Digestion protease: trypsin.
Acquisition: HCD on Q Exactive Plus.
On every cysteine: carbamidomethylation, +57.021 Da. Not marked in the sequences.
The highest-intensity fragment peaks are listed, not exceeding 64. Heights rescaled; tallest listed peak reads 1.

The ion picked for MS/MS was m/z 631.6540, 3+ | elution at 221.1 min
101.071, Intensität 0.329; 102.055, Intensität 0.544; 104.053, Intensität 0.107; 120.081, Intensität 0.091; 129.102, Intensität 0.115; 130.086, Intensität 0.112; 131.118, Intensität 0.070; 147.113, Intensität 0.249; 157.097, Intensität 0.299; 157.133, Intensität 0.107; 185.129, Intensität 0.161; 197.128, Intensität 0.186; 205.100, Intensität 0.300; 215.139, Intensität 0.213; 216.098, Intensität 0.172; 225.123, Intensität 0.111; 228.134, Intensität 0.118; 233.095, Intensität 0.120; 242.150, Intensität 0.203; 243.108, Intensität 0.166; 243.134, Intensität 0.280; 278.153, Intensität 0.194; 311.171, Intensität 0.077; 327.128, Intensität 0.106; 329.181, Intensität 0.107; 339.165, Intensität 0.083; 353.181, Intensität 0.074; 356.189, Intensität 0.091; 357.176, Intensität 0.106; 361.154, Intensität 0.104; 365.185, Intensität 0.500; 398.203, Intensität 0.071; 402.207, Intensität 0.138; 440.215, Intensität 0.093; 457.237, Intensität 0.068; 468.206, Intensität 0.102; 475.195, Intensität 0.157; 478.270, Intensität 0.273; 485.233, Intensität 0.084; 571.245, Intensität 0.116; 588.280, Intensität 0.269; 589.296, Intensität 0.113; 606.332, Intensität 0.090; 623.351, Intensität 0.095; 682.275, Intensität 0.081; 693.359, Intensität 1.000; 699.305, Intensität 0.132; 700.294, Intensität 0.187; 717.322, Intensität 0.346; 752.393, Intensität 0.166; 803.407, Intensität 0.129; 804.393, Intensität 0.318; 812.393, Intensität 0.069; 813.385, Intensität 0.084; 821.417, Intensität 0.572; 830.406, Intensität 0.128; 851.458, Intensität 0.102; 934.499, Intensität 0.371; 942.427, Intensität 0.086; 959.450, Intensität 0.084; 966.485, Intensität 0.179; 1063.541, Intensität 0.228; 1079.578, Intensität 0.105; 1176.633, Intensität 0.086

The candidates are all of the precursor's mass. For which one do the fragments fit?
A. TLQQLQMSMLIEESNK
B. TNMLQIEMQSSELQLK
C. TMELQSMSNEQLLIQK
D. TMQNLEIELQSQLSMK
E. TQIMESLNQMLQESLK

Choose D, TMQNLEIELQSQLSMK. b and y ions with a match: 2 for A, 5 for B, 2 for C, 17 for D and 2 for E.

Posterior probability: 99%
Annotation:
mz,ion
101.071,imm Q
102.055,imm E
104.053,imm M
129.102,y(1)-H2O
130.086,y(1)-NH3
147.113,y(1)
205.100,a(2)
215.139,internal LE-CO
216.098,internal QS
225.123,internal LE-H2O
228.134,internal NL
233.095,b(2)
242.150,internal LQ
243.108,internal QN
243.134,internal LE
278.153,y(2)
311.171,internal LQS-H2O
329.181,internal LQS
339.165,internal NLE-H2O
357.176,internal NLE
361.154,b(3)
365.185,y(3)
402.207,y(7)-H2O++
457.237,internal LQSQ
475.195,b(4)
478.270,y(4)
485.233,internal QNLE
588.280,b(5)
589.296,y(5)-NH3
606.332,y(5)
693.359,y(6)
699.305,b(6)-H2O
700.294,b(6)-NH3
717.322,b(6)
803.407,y(7)-H2O
804.393,y(7)-NH3
812.393,b(7)-H2O
813.385,b(7)-NH3
821.417,y(7)
830.406,b(7)
934.499,y(8)
942.427,b(8)-NH3
959.450,b(8)
1063.541,y(9)
1176.633,y(10)